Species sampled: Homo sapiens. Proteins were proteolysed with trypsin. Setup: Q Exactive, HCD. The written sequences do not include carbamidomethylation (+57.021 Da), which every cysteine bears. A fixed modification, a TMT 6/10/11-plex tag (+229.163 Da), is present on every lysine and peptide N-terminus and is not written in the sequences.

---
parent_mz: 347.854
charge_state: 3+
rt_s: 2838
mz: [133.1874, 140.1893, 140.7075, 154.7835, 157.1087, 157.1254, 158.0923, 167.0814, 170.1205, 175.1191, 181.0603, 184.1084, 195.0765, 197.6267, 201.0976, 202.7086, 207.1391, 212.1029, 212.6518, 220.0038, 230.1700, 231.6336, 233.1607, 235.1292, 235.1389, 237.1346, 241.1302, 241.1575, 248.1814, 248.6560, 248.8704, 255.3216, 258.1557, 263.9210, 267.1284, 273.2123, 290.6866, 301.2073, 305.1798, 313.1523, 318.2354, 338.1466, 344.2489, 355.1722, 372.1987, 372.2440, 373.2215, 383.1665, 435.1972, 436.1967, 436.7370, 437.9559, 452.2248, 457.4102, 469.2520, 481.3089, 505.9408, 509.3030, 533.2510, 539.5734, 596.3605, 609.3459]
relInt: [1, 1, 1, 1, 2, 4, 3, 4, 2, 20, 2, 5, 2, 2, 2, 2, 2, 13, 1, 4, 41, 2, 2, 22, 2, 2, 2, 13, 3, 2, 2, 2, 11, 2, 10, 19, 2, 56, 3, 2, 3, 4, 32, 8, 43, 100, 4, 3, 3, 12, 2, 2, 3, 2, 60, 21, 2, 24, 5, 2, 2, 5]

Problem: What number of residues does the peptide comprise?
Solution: It contains 7 residues.

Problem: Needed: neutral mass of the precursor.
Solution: 1040.540 Da, where the mass equals 3 times (m/z − 1.00728).

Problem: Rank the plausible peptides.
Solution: AAHPNM[Oxidation]R, strong, 95%

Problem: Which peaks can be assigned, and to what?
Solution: 175.1191 [y1+], 436.1967 [y3+], 533.2510 [y4+], 267.1284 [y4++], 301.2073 [b1+], 372.2440 [b2+], 509.3030 [b3+], 157.1087 [y1-H2O+], 158.0923 [y1-NH3+], 258.1557 [y2-CH4SO+], 372.1987 [y3-CH4SO+], 469.2520 [y4-CH4SO+], 235.1292 [y4-CH4SO++], 273.2123 [a1+], 344.2489 [a2+], 481.3089 [a3+], 184.1084 [int PN-CO], 212.1029 [int PN], 230.1700 [tag ion]

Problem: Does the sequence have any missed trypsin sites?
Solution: None.